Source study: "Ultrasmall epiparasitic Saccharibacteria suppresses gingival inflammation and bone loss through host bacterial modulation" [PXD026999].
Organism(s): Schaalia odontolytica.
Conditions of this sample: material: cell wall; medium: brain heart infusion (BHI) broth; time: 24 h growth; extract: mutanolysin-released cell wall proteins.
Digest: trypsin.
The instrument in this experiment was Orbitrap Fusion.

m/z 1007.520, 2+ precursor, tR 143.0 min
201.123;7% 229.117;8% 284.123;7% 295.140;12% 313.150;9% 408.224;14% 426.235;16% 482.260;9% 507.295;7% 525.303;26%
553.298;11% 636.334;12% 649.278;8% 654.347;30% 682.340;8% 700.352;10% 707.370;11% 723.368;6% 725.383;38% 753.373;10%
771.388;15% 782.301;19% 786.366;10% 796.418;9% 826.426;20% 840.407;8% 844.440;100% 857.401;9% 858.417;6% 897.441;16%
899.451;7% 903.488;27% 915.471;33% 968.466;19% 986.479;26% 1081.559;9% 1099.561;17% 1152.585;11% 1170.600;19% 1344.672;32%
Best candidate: SIIDAAEASGALAPGGTIVEAT
Est. probability: 90%
Monoisotopic mass: 2013.0266 Da; Intensity explained: 59%; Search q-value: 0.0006; Measured neutral mass: 2013.025 Da; Cleavage: one end was not made by the enzyme; Order not shown by the fragments: S1-I2, I3-E7, G10-A11, P14-T22
Matched peaks: y9 at 844.440, y10 at 915.471, b2 at 201.123, b7 at 700.352, b8 at 771.388, b9 at 858.417, b11 at 986.479, b12 at 1099.561, b13 at 1170.600, y9-H2O at 826.426, b5-H2O at 482.260, b6-H2O at 553.298, b7-H2O at 682.340, b8-H2O at 753.373, b9-H2O at 840.407, b11-H2O at 968.466, b12-H2O at 1081.559, b13-H2O at 1152.585, internal ID at 229.117, internal PGGT at 313.150, internal PGGTI at 426.235, internal PGGTIV at 525.303